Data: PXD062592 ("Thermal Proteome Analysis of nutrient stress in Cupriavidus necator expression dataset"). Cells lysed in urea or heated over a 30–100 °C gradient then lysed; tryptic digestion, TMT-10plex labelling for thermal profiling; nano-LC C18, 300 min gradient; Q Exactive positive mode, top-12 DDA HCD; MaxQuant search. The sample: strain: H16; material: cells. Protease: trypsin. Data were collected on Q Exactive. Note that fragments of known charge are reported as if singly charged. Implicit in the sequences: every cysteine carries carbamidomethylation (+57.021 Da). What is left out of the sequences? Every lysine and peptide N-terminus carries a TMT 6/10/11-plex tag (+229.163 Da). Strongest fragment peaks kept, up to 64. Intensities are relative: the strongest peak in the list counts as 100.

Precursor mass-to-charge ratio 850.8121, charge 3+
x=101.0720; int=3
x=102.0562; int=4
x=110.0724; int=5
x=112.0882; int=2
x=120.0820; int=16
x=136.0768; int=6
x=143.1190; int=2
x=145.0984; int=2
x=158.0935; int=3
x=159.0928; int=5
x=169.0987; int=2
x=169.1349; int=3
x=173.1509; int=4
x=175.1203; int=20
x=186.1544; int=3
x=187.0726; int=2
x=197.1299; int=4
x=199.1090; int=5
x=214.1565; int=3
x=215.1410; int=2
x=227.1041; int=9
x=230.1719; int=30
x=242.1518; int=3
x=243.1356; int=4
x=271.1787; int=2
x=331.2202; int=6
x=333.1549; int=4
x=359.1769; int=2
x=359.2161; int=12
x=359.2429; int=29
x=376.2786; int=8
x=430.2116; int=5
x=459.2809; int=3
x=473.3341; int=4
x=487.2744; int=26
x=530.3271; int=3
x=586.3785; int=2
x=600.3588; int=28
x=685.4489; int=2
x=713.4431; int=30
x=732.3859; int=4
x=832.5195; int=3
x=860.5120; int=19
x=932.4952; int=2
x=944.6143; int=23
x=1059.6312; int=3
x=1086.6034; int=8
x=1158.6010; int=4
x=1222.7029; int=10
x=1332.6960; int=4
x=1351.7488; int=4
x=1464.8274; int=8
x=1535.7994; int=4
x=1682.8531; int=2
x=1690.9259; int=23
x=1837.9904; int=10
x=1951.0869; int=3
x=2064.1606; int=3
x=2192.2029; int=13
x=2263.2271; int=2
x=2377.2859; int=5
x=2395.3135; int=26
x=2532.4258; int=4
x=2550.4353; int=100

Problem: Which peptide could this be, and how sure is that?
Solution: EQIIFPEIEYDKIDALR (confident)

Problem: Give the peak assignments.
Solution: 101.0720 [immonium Q] | 102.0562 [immonium E] | 112.0882 [immonium R-17] | 120.0820 [immonium F] | 136.0768 [immonium Y] | 158.0935 [y1-17] | 175.1203 [y1] | 187.0726 [internal DA] | 199.1090 [internal PE-28] | 214.1565 [internal QI-28] | 215.1410 [internal EI-28] | 227.1041 [internal PE] | 230.1719 [intact tag] | 242.1518 [internal QI] | 243.1356 [internal EI] | 271.1787 [y2-17] | 331.2202 [a1] | 359.2161 [b1] | 359.2429 [y3] | 459.2809 [a2] | 487.2744 [b2] | 530.3271 [y7^2] | 586.3785 [internal DKI] | 600.3588 [b3] | 685.4489 [a4] | 713.4431 [b4] | 832.5195 [a5] | 860.5120 [b5] | 944.6143 [y6] | 1059.6312 [y7] | 1086.6034 [b7] | 1222.7029 [y8] | 1351.7488 [y9] | 1464.8274 [y10] | 1690.9259 [y12] | 1837.9904 [y13] | 1951.0869 [y14] | 2064.1606 [y15] | 2192.2029 [b14] | 2263.2271 [b15] | 2550.4353 [parent]

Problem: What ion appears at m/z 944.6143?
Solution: The peak at m/z 944.6143 is assigned to y6, which represents the last 6 residues (KIDALR), charge 1+.

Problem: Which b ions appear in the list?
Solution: b1, b2, b3, b4, b5, b7, b14 and b15.